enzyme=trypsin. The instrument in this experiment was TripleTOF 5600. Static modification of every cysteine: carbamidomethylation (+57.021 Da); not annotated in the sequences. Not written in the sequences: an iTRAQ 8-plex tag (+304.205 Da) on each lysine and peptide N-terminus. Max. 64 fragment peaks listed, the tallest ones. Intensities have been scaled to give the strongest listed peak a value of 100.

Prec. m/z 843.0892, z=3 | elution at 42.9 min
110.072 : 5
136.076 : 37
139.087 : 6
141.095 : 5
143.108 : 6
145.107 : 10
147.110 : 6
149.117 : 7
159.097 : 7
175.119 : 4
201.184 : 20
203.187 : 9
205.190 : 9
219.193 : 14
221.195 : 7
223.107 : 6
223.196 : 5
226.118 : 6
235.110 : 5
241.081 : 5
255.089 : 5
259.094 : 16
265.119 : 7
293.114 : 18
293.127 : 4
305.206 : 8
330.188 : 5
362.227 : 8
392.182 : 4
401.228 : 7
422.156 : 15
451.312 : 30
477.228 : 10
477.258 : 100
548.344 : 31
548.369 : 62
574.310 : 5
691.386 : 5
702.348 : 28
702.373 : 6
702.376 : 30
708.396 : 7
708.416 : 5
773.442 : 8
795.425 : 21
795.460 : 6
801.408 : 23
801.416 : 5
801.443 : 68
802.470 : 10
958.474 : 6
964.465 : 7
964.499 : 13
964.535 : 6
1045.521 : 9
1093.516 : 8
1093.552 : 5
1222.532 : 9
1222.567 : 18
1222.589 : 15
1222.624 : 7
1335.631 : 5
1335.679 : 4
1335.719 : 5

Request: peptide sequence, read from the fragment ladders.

For the precursor at m/z 843.0892 in charge state 3+, the neutral mass is 2526.246 Da.

y ladder as read from the C-terminus, with water plus a proton (19.018) as the base:
y1 451.312: +432.294 = K(+304.21)
y2 548.369: +97.057 = P
y3 708.396: +160.027 = C(+57.02)
y4 795.425: +87.029 = S
y5 958.474: +163.049 = Y
y6 1045.521: +87.047 = S
Spacing between the final y ion and MH+: 1481.73 = an open gap

Series: b; read from: N-terminus; start: a proton (1.007):
b1 362.227: +361.220 = G with the terminal +304.21
b2 477.258: +115.031 = D
b3 574.310: +97.052 = P
b4 702.373: +128.063 = Q
b5 801.443: +99.070 = V
b6 964.499: +163.056 = Y
b7 1093.552: +129.053 = E
b8 1222.589: +129.037 = E
b9 1335.679: +113.090 = L/I

The complement of y 1045.521 lies 147.06 from b 1335.679: F

The peptide comes out as GDPQVYEELFSYSCPK, calculated mass 2526.256 Da. The mass differences alone cannot distinguish L from I.

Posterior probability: 0.99
Peak labels: {"b2": 477.258, "b5": 801.443, "y2": 548.369, "Imm-Y": 136.076, "y1": 451.312, "y4": 795.425, "internal YE": 293.114, "internal YEE": 422.156, "b8": 1222.589, "b6": 964.499, "y6": 1045.521, "b1": 362.227, "a5": 773.442, "y3": 708.396, "internal YE-CO": 265.119, "internal PQ": 226.118, "y5": 958.474, "b4": 702.373, "b7": 1093.552, "b3": 574.310, "y3-NH3": 691.386, "internal VYE": 392.182, "b9": 1335.679}